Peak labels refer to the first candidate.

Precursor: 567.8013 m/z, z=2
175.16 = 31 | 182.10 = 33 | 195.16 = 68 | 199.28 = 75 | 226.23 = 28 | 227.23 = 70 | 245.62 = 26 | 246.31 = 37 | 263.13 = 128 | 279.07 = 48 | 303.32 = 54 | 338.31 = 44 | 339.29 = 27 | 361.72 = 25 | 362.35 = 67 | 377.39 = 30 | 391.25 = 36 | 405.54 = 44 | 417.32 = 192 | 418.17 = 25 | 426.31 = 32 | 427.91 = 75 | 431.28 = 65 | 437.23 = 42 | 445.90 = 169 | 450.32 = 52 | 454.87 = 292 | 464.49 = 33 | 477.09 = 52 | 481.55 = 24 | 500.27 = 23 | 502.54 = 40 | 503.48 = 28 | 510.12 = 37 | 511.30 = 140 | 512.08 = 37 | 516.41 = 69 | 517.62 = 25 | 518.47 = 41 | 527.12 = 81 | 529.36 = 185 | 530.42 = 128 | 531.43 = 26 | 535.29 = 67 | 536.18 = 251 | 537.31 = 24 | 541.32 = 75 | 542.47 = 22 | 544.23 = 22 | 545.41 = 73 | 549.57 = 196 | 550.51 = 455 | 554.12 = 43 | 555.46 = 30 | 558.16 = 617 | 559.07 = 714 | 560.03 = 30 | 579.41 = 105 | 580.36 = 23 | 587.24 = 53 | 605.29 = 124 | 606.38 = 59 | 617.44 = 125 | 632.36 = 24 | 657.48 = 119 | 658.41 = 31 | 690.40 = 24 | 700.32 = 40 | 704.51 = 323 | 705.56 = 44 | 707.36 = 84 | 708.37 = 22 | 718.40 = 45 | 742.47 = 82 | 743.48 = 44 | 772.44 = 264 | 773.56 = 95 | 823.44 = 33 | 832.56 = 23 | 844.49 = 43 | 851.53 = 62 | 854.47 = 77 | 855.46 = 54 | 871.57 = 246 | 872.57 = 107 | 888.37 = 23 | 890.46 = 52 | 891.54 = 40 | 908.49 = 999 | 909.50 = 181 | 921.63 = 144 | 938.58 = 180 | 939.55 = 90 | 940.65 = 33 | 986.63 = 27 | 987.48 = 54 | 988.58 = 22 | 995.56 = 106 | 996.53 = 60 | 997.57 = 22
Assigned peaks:
175.16 → y1
303.32 → y2
417.32 → y3
530.42 → y4
617.44 → y5
704.51 → y6
851.53 → y7
908.49 → y8
454.87 → y8^2+
511.30 → y9^2+
227.23 → b2
431.28 → b4
605.29 → b6
718.40 → b7
832.56 → b8
890.46 → y8-H2O
445.90 → y8-H2O^2+
199.28 → a2
559.07 → p-H2O^2+
418.17 → y3 M+1
531.43 → y4 M+1
606.38 → b6 M+1
705.56 → y6 M+1
909.50 → y8 M+1
What it could be:
#1 LIGM[+15.9949]SSLNQR 0.99
Elemental formula: C46H83N15O16S | Monoisotopic mass: 1133.5863 Da | Bond coverage: 9 of 9 | From protein: Enolase (eno, Q89Z05) | Order taken from the database: none

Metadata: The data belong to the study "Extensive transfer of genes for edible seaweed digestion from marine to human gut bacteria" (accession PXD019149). Sampled organism(s): Bacteroides thetaiotaomicron. Conditions of this sample: strain: 3731. Digested with trypsin. Instrument and fragmentation method: LTQ Orbitrap Classic, CID. Fragment m/z values are accurate only to about 0.5.